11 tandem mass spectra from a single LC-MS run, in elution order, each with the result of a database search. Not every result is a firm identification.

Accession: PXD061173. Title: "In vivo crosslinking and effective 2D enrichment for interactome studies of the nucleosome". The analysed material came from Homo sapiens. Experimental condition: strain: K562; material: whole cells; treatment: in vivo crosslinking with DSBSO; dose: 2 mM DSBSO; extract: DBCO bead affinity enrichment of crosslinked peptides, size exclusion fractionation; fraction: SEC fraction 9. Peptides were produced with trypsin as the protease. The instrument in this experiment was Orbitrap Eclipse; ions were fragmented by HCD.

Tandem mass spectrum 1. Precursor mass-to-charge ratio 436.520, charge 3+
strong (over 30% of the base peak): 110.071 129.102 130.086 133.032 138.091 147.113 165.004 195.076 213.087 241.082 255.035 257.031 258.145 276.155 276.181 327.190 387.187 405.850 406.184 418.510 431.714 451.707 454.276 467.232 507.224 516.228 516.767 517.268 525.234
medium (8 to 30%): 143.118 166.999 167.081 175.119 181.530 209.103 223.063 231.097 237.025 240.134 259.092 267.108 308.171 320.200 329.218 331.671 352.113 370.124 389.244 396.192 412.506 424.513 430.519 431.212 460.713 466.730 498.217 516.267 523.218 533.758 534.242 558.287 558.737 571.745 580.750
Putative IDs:
* EEEEEKEEEK [99%]
Chemical formula: C52H82N12O27 | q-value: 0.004 | Species: Homo sapiens
Peaks accounted for: 129.10 -> y1-H2O, 130.09 -> y1-NH3, 147.11 -> y1, 231.10 -> a2, 241.08 -> b2-H2O, 258.15 -> y2-H2O, 259.09 -> b2, 276.16 -> y2, 331.67 -> y5(2+), 370.12 -> b3-H2O, 387.19 -> y3-H2O, 396.19 -> y6(2+), 430.52 -> parent-H2O(3+), 451.71 -> y7-H2O(2+), 460.71 -> y7(2+), 516.23 -> y4-H2O, 525.23 -> y8(2+), 534.24 -> y4, 580.75 -> y9-H2O(2+)

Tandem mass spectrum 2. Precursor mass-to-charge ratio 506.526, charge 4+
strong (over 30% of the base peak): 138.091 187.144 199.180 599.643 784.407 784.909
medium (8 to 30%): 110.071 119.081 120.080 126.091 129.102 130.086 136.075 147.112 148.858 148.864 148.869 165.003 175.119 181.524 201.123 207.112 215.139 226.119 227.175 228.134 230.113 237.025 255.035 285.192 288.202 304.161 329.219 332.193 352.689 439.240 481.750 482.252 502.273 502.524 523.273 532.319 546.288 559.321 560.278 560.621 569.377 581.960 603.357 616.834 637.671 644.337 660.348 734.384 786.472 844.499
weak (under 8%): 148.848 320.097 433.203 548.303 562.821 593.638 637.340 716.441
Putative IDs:
* LITQTFSHHNQLAQKTR [99%]
Chemical formula: C88H143N29O26 | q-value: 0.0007 | Species: Homo sapiens
Peaks accounted for: 110.07 -> imm H, 120.08 -> imm F, 175.12 -> y1, 199.18 -> a2, 227.18 -> b2, 502.27 -> parent-NH3(4+), 502.52 -> parent-NH3(4+) M+1, 523.27 -> y13(3+), 532.32 -> y4, 548.30 -> y9(2+), 599.64 -> y15(3+), 603.36 -> y5, 616.83 -> y10(2+), 637.34 -> y16(3+), 637.67 -> y16(3+) M+1, 660.35 -> y11(2+), 716.44 -> y6, 784.41 -> y13(2+), 784.91 -> y13(2+) M+1, 844.50 -> y7

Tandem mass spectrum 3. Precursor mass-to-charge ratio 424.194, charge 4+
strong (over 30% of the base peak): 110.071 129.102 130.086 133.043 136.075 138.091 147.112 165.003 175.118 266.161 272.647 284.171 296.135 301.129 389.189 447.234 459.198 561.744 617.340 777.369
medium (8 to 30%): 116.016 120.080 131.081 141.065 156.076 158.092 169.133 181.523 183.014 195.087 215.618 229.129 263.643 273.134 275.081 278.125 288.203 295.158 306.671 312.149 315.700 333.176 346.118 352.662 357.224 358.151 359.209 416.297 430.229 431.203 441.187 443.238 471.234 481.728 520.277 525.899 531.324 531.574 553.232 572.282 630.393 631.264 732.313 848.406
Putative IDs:
* TGHYLC(cam)NAC(cam)GLYHK [99%]
Chemical formula: C73H108N22O21S2 | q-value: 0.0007
Peaks accounted for: 110.07 -> imm H, 129.10 -> y1-H2O, 130.09 -> y1-NH3, 131.08 -> a2, 133.04 -> imm C(cam), 136.08 -> imm Y, 141.07 -> b2-H2O, 147.11 -> y1, 195.09 -> internal GH, 266.16 -> y2-H2O, 273.13 -> internal HY-CO, 275.08 -> internal C(cam)N, 278.13 -> b3-H2O, 284.17 -> y2, 296.14 -> b3, 301.13 -> internal HY, 346.12 -> internal C(cam)NA, 358.15 -> internal GHY, 389.19 -> y6(2+), 431.20 -> a4, 441.19 -> b4-H2O, 447.23 -> y3, 459.20 -> b4, 471.23 -> internal GHYL, 481.73 -> y8(2+), 531.57 -> y13(3+), 553.23 -> y9-NH3(2+), 561.74 -> y9(2+), 572.28 -> b5, 617.34 -> y5, 732.31 -> b6, 777.37 -> y6, 848.41 -> y7

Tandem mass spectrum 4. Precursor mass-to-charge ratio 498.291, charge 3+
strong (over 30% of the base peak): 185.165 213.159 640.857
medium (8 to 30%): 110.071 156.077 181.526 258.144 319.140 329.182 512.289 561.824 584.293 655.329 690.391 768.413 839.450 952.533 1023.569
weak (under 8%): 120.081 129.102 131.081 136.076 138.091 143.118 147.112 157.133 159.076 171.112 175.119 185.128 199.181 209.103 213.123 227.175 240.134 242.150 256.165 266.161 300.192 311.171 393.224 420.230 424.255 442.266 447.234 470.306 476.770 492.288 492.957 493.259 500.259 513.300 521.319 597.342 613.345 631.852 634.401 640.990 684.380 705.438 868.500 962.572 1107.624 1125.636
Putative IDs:
* LVSAVAIALAHKYH [99%]
Chemical formula: C70H113N19O17 | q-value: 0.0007 | Species: Homo sapiens
Peaks accounted for: 110.07 -> imm H, 131.08 -> internal SA-CO, 136.08 -> imm Y, 143.12 -> internal AV-CO, 156.08 -> y1, 157.13 -> internal AI-CO, 159.08 -> internal SA, 171.11 -> internal AV, 185.13 -> internal AI, 185.17 -> a2, 209.10 -> internal AH, 213.16 -> b2, 240.13 -> internal VSA-H2O, 242.15 -> internal AVA, 256.17 -> internal AIA, 258.14 -> internal VSA, 266.16 -> internal HK, 300.19 -> b3, 319.14 -> y2, 329.18 -> internal SAVA, 393.22 -> internal ALAH, 420.23 -> y7(2+), 447.23 -> y3, 476.77 -> y8(2+), 492.29 -> parent-H2O(3+), 500.26 -> internal AHKY, 512.29 -> y9(2+), 561.82 -> y10(2+), 584.29 -> y4, 597.34 -> y11(2+), 631.85 -> y12-H2O(2+), 640.86 -> y12(2+), 655.33 -> y5, 690.39 -> y13(2+), 768.41 -> y6, 839.45 -> y7, 952.53 -> y8, 1023.57 -> y9

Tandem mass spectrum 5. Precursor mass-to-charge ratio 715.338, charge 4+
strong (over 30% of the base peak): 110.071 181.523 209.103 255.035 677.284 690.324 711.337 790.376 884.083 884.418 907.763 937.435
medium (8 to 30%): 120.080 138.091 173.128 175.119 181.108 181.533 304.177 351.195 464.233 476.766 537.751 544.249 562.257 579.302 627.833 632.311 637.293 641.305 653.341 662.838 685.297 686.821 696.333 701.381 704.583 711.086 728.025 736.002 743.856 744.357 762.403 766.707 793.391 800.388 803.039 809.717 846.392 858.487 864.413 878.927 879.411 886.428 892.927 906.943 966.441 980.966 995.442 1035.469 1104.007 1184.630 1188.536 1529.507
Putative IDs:
* HALMSLHHC(cam)WVLNAGGHFIDENGSR [99%]
Chemical formula: C124H184N40O35S2 | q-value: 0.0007 | Species: Homo sapiens
Peaks accounted for: 110.07 -> imm H, 120.08 -> imm F, 175.12 -> y1, 181.11 -> a2, 209.10 -> b2, 304.18 -> b3-H2O, 464.23 -> b8(2+), 537.75 -> y9(2+), 544.25 -> b9(2+), 562.26 -> y5, 637.29 -> b10(2+), 641.31 -> b17(3+), 653.34 -> b6, 677.28 -> y6, 686.82 -> b11(2+), 690.32 -> b18(3+), 711.09 -> parent-NH3(4+), 711.34 -> parent-NH3(4+) M+1, 728.03 -> b19(3+), 736.00 -> y19(3+), 743.86 -> y14(2+), 744.36 -> y14(2+) M+1, 790.38 -> y7, 793.39 -> y15(2+), 800.39 -> b13(2+), 846.39 -> y22(3+), 864.41 -> b15(2+), 884.08 -> y23(3+), 884.42 -> b16-NH3(2+), 886.43 -> y16(2+), 892.93 -> b16(2+), 907.76 -> y24(3+), 937.44 -> y8, 966.44 -> y17(2+), 1188.54 -> y11

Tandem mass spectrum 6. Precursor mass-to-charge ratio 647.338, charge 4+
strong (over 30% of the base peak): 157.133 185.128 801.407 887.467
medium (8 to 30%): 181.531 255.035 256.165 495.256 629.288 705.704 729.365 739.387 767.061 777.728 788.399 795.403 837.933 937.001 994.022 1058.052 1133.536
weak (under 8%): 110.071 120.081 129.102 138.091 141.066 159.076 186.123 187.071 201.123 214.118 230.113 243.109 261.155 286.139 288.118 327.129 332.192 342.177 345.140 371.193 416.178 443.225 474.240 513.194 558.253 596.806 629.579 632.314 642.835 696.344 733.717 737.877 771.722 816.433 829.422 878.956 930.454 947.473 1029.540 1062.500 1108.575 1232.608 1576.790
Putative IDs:
* AIADTGANVVVTGGKVADMALHYANK [99%]
Chemical formula: C112H184N32O36S | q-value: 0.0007 | Species: Homo sapiens
Peaks accounted for: 110.07 -> imm H, 129.10 -> y1-H2O, 141.07 -> internal TG-H2O, 157.13 -> a2, 159.08 -> internal TG, 185.13 -> b2, 186.12 -> internal GK, 187.07 -> internal AD, 201.12 -> internal VT, 214.12 -> internal NV, 230.11 -> internal TGA, 243.11 -> internal GAN, 256.17 -> b3, 261.16 -> y2, 286.14 -> internal VAD, 288.12 -> internal ADT, 332.19 -> y3, 342.18 -> internal GANV, 345.14 -> internal ADTG, 371.19 -> b4, 474.24 -> y8(2+), 495.26 -> y4, 629.58 -> y25(4+), 632.31 -> y5, 642.84 -> parent-H2O(4+), 705.70 -> y21(3+), 729.37 -> y14-NH3(2+), 737.88 -> y14(2+), 739.39 -> y22(3+), 777.73 -> y23(3+), 788.40 -> y15(2+), 795.40 -> b9-H2O, 801.41 -> y24(3+), 816.43 -> y7, 829.42 -> y16-NH3(2+), 837.93 -> y16(2+), 878.96 -> y17-NH3(2+), 887.47 -> y17(2+), 930.45 -> y8-NH3, 937.00 -> y18(2+), 947.47 -> y8, 994.02 -> y19(2+), 1029.54 -> y20(2+), 1058.05 -> y21(2+), 1062.50 -> y9, 1108.58 -> y22(2+), 1133.54 -> y10, 1232.61 -> y11

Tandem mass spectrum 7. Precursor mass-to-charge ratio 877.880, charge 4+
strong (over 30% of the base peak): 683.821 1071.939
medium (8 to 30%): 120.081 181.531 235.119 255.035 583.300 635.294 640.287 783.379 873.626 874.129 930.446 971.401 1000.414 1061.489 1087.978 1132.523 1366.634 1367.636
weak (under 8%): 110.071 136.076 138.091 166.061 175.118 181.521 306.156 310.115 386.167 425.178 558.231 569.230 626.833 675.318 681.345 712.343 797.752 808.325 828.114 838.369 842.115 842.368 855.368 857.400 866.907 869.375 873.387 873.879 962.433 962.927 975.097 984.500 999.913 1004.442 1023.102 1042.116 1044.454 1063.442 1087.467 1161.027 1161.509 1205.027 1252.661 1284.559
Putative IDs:
* GSGPSGGSGGGANGTSFSYTFHGDPHAMFAEFFGGR [90%]
Chemical formula: C154H210N44O50S | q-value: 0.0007 | Species: Homo sapiens
Peaks accounted for: 110.07 -> imm H, 120.08 -> imm F, 136.08 -> imm Y, 175.12 -> y1, 235.12 -> internal PH, 306.16 -> internal PHA, 310.12 -> internal HGD, 386.17 -> b5, 425.18 -> b6-H2O, 569.23 -> b8-H2O, 583.30 -> y5, 635.29 -> y11(2+), 683.82 -> y12(2+), 712.34 -> y6, 783.38 -> y7, 838.37 -> y15(2+), 873.39 -> parent-H2O(4+), 873.63 -> parent-NH3(4+), 873.88 -> parent-NH3(4+) M+1, 874.13 -> parent-NH3(4+) M+2, 930.45 -> y8, 962.43 -> y17(2+), 962.93 -> y17(2+) M+1, 1000.41 -> b14, 1044.45 -> y9-NH3, 1061.49 -> y9, 1071.94 -> b24(2+), 1132.52 -> y10, 1161.03 -> y20(2+), 1366.63 -> y12, 1367.64 -> y12 M+1

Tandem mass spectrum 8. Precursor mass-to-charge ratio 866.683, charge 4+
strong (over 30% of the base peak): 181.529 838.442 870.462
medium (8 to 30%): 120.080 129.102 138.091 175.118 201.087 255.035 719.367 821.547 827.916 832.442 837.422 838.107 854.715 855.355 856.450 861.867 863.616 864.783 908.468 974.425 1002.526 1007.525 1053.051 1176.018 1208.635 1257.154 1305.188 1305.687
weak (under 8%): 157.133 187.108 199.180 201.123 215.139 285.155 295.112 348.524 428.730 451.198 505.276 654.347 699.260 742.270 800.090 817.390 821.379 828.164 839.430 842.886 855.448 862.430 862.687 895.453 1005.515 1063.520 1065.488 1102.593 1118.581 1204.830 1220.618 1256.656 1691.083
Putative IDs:
* GVFM(ox)MC(cam)IPPPNVTGSLHLGHALTNAIQDSLTR [80%]
* GVFMM(ox)C(cam)IPPPNVTGSLHLGHALTNAIQDSLTR [5%]
Localization is not certain.
Species: Homo sapiens
Peaks accounted for under the best match: 120.08 -> imm F, 129.10 -> a2, 175.12 -> y1, 451.20 -> b4, 505.28 -> internal PPPNV, 719.37 -> y6, 742.27 -> b6, 832.44 -> y7, 838.11 -> y24(3+), 855.36 -> b7, 862.43 -> parent-NH3(4+), 862.69 -> parent-NH3(4+) M+1, 870.46 -> y25(3+), 1002.53 -> y19(2+), 1053.05 -> y20(2+), 1063.52 -> b30(3+), 1102.59 -> y21(2+), 1118.58 -> y10, 1256.66 -> y24(2+), 1257.15 -> y24(2+) M+1, 1305.19 -> y25(2+), 1305.69 -> y25(2+) M+1

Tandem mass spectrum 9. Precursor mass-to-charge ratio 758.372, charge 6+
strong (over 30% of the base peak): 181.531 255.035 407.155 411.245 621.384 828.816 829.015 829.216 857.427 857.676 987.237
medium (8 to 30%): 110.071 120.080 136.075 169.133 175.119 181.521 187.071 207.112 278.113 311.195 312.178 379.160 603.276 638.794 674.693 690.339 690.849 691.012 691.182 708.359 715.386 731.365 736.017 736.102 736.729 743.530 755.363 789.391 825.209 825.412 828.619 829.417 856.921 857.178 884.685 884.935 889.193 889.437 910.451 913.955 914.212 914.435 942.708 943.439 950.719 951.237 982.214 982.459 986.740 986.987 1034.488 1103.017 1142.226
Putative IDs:
* YGGEPVGSFVQPC(cam)LRPLMPAIAHALFMDITHDNEC(cam)PIVHR [90%]
Chemical formula: C202H310N56O56S4 | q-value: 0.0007 | Species: Homo sapiens
Peaks accounted for: 110.07 -> imm H, 120.08 -> imm F, 136.08 -> imm Y, 175.12 -> y1, 278.11 -> b3, 311.20 -> y5(2+), 312.18 -> y2, 379.16 -> a4, 407.16 -> b4, 411.25 -> y3, 603.28 -> b6, 621.38 -> y5, 638.79 -> y10(2+), 910.45 -> y7, 1034.49 -> y17(2+), 1103.02 -> y18(2+), 1142.23 -> y29(3+)

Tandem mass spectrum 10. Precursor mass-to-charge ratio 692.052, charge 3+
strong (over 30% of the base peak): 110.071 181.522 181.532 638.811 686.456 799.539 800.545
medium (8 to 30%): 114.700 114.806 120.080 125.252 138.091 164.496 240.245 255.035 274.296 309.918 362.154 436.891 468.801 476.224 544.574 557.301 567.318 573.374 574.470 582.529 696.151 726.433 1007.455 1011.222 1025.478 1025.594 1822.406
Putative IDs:
* (pyro)-QNLHFTEATLHLLLTLAR [90%]
Chemical formula: C95H152N26O26 | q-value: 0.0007 | Species: Homo sapiens
Peaks accounted for: 110.07 -> imm H, 120.08 -> imm F, 468.80 -> y8(2+), 476.22 -> b4, 573.37 -> y5, 686.46 -> y6, 726.43 -> y13(2+), 799.54 -> y7, 1007.46 -> b9-H2O, 1025.48 -> b9

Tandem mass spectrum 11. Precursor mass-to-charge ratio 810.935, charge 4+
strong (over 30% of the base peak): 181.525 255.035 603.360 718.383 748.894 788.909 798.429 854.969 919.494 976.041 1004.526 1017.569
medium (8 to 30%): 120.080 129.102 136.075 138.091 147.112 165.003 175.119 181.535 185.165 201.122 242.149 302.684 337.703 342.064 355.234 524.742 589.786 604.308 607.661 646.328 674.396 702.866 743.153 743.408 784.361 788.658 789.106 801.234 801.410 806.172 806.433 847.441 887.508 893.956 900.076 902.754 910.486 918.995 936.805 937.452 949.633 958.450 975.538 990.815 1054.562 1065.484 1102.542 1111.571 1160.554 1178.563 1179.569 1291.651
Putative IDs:
* QSGAFLSTSEGLILQLVGDAVHPQFKEIQK [90%]
Chemical formula: C146H234N38O45 | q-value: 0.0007 | Species: Homo sapiens
Peaks accounted for: 120.08 -> imm F, 129.10 -> y1-H2O, 138.09 -> y2(2+), 147.11 -> y1, 355.23 -> internal ILQ, 604.31 -> b6, 743.41 -> internal PQFKEI, 748.89 -> y13(2+), 798.43 -> y14(2+), 806.43 -> parent-H2O(4+), 854.97 -> y15(2+), 910.49 -> y16-NH3(2+), 919.00 -> y16(2+), 919.49 -> y16(2+) M+1, 975.54 -> y17(2+), 976.04 -> y17(2+) M+1, 1017.57 -> y8, 1065.48 -> b11, 1160.55 -> b12-H2O, 1178.56 -> b12, 1179.57 -> b12 M+1, 1291.65 -> b13